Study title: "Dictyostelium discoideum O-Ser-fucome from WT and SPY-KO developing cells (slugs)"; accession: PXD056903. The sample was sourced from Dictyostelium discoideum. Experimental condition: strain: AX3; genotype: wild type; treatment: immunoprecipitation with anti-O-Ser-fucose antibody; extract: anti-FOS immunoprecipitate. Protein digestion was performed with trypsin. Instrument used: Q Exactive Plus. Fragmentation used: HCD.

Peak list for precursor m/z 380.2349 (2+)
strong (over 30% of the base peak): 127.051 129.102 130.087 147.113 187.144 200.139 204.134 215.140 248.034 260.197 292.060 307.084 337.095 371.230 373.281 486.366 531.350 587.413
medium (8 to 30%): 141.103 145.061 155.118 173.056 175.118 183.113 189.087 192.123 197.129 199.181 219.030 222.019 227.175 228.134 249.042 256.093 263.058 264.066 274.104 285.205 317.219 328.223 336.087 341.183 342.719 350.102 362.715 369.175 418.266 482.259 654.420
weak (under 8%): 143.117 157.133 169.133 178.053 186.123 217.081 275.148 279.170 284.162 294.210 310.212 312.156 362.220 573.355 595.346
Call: GDTLLIK (high)
Modified residues: none
Chemical formula: C34H62N8O11
Backbone bonds with an ion: 5 of 6
Protein match: Cell division cycle protein 48 (cdcD, P90532)
Location: 53-59
Protein's organism: Dictyostelium discoideum
Neutral mass: 758.455 Da
Fragment assignments: 129.102 = y1-H2O | 130.087 = y1-NH3 | 145.061 = a2 | 147.113 = y1 | 173.056 = b2 | 256.093 = b3-H2O | 260.197 = y2 | 274.104 = b3 | 285.205 = y5-H2O^2 | 294.210 = y5^2 | 310.212 = internal-TLL-H2O | 328.223 = internal-TLL | 342.719 = y6-H2O^2 | 369.175 = b4-H2O | 371.230 = precursor-H2O^2 | 373.281 = y3 | 482.259 = b5-H2O | 486.366 = y4 | 587.413 = y5 | 595.346 = b6-H2O